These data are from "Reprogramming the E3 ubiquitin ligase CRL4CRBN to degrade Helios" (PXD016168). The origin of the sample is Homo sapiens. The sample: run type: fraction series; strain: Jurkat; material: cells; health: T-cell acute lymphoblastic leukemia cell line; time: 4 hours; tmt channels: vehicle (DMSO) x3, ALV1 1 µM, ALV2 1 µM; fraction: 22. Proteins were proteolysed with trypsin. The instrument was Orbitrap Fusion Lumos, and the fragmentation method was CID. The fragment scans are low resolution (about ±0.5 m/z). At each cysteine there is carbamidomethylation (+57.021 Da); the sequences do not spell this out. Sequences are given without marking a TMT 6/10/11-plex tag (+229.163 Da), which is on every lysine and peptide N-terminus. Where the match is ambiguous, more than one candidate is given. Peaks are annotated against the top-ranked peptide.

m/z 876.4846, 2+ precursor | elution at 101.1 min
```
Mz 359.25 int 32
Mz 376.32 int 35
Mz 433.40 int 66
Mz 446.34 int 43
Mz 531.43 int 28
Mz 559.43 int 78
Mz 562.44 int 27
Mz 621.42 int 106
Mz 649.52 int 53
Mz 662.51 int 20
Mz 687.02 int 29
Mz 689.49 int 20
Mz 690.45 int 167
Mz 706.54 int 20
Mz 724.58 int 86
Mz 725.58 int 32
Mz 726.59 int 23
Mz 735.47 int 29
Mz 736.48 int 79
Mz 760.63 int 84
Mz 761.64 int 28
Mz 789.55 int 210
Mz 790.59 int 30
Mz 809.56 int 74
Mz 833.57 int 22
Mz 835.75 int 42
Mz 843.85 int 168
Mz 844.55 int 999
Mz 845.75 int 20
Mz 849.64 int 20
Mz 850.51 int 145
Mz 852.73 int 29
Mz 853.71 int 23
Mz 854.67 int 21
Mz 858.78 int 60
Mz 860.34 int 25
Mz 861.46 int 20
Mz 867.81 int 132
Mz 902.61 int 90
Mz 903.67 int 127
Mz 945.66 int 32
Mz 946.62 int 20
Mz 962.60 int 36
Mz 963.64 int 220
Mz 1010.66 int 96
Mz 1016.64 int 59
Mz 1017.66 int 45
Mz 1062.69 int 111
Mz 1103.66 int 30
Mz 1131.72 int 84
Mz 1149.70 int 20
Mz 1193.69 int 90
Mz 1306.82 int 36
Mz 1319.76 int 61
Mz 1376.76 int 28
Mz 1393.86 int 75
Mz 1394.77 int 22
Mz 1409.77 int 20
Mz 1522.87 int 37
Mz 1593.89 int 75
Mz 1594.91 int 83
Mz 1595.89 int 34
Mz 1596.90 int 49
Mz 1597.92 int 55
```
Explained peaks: 376.32 -> y1 +K | 433.40 -> y2 +G | 562.44 -> y3 +E | 649.52 -> y4 +S | 736.48 -> y5 +S | 850.51 -> y6 +N | 963.64 -> y7 +L | 1062.69 -> y8 +V | 1193.69 -> y9 +M | 1306.82 -> y10 +L | 1393.86 -> y11 +S | 359.25 -> b1 +E | 446.34 -> b2 +S | 559.43 -> b3 +L | 690.45 -> b4 +M | 789.55 -> b5 +V | 902.61 -> b6 +L | 1016.64 -> b7 +N | 1103.66 -> b8 +S | 1319.76 -> b10 +SE | 833.57 -> y6-NH3 | 945.66 -> y7-H2O | 531.43 -> a3 | 662.51 -> a4 | 867.81 -> precursor-H2O^2 | 790.59 -> b5 isotope | 1017.66 -> b7 isotope | 1394.77 -> y11 isotope
Call: ESLMVLNSSEGK
Confidence: 99%
Runners-up: n/a
Monoisotopic mass: 1750.9541 Da | Mass error: +0.3 ppm | Share of listed intensity explained: 43% | Cleavages seen: 11 of 11 | Organism: Homo sapiens | Residues the ladder does not order: none